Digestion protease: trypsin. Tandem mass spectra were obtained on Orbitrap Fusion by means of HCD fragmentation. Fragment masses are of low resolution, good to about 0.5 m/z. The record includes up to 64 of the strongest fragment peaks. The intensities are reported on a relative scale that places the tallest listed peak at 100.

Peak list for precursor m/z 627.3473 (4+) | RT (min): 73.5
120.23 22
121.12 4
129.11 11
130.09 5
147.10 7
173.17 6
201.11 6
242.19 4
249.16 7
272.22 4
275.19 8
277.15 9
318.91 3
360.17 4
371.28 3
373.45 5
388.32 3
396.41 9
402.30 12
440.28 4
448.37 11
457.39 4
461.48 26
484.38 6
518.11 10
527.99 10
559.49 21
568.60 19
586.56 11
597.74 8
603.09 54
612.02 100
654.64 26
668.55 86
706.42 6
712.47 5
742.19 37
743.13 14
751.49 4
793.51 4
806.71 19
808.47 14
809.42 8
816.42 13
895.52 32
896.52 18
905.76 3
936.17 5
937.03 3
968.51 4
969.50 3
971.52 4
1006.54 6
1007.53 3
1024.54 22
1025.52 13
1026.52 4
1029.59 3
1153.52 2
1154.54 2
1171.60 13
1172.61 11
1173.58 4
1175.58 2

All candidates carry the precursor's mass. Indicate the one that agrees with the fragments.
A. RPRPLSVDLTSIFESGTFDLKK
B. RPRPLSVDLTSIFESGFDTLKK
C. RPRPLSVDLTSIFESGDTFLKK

C
b and y ion matches: 20 for A, 20 for B and 22 for C.

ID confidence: confident
Peak labels:
120.23: immonium F
129.11: a1 or y1-H2O
147.10: y1
275.19: y2
318.91: y5^2
371.28: y3-NH3
388.32: y3
448.37: y8^2
461.48: b8^2
518.11: b9^2
559.49: b10-H2O^2
568.60: b10^2
586.56: y10^2
603.09: b11-H2O^2
612.02: b11^2
668.55: b12^2
742.19: b13^2
751.49: y6
793.51: y14^2
806.71: b14^2
808.47: y7
809.42: y7 isotope
895.52: y8
896.52: y8 isotope
936.17: b17^2
1024.54: y9
1025.52: y9 isotope
1153.52: y10-H2O
1171.60: y10
1172.61: y10 isotope
1175.58: y21^2